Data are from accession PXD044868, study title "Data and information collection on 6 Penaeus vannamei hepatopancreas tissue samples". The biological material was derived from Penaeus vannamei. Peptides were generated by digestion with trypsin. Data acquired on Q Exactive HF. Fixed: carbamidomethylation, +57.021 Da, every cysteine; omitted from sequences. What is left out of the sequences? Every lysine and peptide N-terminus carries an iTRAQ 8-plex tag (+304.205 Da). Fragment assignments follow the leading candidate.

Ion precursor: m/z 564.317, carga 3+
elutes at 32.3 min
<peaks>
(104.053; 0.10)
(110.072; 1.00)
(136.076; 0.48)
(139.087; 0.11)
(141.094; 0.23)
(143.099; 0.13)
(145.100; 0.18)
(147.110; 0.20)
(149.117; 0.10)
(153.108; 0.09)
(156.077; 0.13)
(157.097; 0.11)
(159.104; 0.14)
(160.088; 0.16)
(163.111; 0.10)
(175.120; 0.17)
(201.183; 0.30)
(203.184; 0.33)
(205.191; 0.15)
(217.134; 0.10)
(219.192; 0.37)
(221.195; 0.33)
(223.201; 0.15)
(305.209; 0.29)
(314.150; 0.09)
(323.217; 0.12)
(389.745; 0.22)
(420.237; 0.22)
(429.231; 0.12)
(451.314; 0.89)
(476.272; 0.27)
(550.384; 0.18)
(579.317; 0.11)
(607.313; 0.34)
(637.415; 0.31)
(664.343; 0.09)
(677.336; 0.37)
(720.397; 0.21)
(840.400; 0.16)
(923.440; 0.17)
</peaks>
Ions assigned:
- Y immonium, 136.076
- tag ion, 305.209
- b1, 420.237
- y1, 451.314
- y2, 550.384
- y3, 637.415
- b4, 677.336
- b5, 840.400
- b6-H2O, 923.440
Peptide matches: {"DAGEYTLSVK": "secure"}
Mods: only the fixed ones
Calculated mass: 1689.9399 Da
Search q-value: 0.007
Taxon: Penaeus vannamei
Order taken from the database: A2-E4, T6-L7